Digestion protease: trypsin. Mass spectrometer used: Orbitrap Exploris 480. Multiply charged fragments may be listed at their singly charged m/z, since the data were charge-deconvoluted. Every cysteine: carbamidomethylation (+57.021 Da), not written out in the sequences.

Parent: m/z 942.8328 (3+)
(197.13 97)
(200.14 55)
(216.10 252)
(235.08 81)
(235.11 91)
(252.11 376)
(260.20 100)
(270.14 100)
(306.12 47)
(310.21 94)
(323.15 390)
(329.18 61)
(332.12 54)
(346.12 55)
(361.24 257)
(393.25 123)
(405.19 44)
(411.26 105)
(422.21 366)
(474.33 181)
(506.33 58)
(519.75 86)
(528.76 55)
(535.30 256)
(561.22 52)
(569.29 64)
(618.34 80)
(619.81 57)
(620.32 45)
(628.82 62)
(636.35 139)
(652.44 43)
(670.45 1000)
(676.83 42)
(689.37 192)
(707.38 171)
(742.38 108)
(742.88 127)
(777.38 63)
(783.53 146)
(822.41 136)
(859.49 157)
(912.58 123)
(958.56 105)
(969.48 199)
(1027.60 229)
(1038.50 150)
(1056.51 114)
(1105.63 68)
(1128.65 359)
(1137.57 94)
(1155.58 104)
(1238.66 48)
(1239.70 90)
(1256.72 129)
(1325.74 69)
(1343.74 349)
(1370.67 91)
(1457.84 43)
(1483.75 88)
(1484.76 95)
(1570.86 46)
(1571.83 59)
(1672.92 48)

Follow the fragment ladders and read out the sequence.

The precursor is at m/z 942.8328, its charge is 3+, and its neutral mass is 2825.477 Da.

y series (read from the C-terminus; start 19.018, water plus a proton):
y2 260.20: +241.18 = tentatively K + L/I, order unknown
y3 361.24: +101.04 = T
y4 474.33: +113.09 = L/I
y6 670.45: +196.12 = tentatively P + V, order unknown
y7 783.53: +113.08 = L/I
y8 912.58: +129.05 = E
y9 1027.60: +115.02 = D
y10 1128.65: +101.05 = T
y12 1343.74: +215.09 = tentatively N + T, or Q + S, order unknown
y14 1570.86: +227.12 = tentatively A + R, or L/I + N, or Q + V, order unknown
What is left from the last y ion to MH+: 1255.62 = a gap, left open

b series from the N-terminal end, starting value H+ (1.007):
b2 252.11: +251.10 = tentatively H + N, order unknown
b3 323.15: +71.04 = A
b4 422.21: +99.06 = V
b5 535.30: +113.09 = L/I
b6 636.35: +101.05 = T
b7 707.38: +71.03 = A
b8 822.41: +115.03 = a gap consistent with D
b9 969.48: +147.07 = F
b10 1056.51: +87.03 = S
b11 1155.58: +99.07 = V
b13 1370.67: +215.09 = tentatively N + T, or Q + S, order unknown
b14 1483.75: +113.08 = L/I

Across the two ladders, b 1155.58 to the complement of y 1570.86: 101.05 = T
Across the two ladders, b 1370.67 to the complement of y 1570.86: 114.04 = N

Combined: {251.10}AVLTA{115.03}FSVTNL{215.09}TDEL{196.12}LT{241.18}. These steps give only the mass of each gap. Mass does not tell L from I, so L stands for either.

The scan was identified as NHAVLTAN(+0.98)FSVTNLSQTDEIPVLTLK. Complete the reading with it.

Gap 251.10 -> NH (251.102)
Gap 115.03 -> N(+0.98) (115.027)
Gap 215.09 -> SQ (215.091)
Gap 196.12 -> PV (196.121)
Gap 241.18 -> LK (241.179)
Its calculated mass is 2825.481 Da, and the precursor gives 2825.477.

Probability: 99%
Peak labels:
260.20,y2 +LK
361.24,y3 +T
474.33,y4 +L
670.45,y6 +PV
783.53,y7 +I
912.58,y8 +E
1027.60,y9 +D
1128.65,y10 +T
1343.74,y12 +SQ
1570.86,y14 +NL
252.11,b2 +NH
323.15,b3 +A
422.21,b4 +V
535.30,b5 +L
636.35,b6 +T
707.38,b7 +A
822.41,b8 +N(+0.98)
969.48,b9 +F
1056.51,b10 +S
528.76,b10(2+)
1155.58,b11 +V
628.82,b12(2+) +T
1370.67,b13 +N
1483.75,b14 +L
742.38,b14(2+)
652.44,y6-H2O
1325.74,y12-H2O
235.08,b2-NH3
306.12,b3-NH3
405.19,b4-NH3
618.34,b6-H2O
689.37,b7-H2O
1038.50,b10-H2O
519.75,b10-H2O(2+)
1137.57,b11-H2O
569.29,b11-H2O(2+)
619.81,b12-H2O(2+)
676.83,b13-H2O(2+)
777.38,b15-NH3(2+)
197.13,int. PV
216.10,int. TN
235.11,int. FS
310.21,int. IPV
329.18,int. TNL
346.12,int. TDE
411.26,int. PVLT
742.88,b14(2+)+i
1484.76,b14+i